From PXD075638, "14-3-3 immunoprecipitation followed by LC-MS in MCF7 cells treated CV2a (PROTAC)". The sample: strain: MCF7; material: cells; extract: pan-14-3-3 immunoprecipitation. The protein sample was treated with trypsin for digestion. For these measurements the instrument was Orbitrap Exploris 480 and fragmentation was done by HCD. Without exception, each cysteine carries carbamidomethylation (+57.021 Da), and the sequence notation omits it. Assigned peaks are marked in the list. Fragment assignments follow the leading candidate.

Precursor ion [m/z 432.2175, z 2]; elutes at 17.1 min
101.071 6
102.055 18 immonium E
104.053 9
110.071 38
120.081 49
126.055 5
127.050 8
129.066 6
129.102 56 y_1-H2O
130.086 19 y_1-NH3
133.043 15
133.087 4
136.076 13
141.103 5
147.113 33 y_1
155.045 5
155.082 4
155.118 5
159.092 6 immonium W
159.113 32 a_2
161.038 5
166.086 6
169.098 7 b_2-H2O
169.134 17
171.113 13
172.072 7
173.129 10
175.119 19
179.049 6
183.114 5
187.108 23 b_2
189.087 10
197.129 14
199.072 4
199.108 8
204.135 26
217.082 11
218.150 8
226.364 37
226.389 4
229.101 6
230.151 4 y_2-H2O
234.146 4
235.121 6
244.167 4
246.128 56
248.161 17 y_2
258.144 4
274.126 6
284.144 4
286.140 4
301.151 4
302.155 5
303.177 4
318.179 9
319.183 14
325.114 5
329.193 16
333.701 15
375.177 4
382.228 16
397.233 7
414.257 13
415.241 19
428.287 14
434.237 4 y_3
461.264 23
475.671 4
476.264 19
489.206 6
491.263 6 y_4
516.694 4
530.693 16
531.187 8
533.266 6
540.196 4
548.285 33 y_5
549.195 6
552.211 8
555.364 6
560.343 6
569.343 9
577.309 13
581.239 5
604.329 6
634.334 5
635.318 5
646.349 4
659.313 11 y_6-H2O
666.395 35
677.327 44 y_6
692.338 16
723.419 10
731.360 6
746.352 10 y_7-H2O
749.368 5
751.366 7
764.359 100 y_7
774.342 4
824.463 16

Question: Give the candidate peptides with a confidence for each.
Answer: VSEGGWTK [confident]

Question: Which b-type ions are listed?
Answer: b2.

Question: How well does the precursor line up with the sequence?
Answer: The calculated m/z comes out at 432.2165, for an error of +2.3 ppm.

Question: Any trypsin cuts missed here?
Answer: Zero missed sites.

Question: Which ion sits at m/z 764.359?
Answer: Ion y_7 is the peak at m/z 764.359: the last 7 residues (SEGGWTK), charge 1+.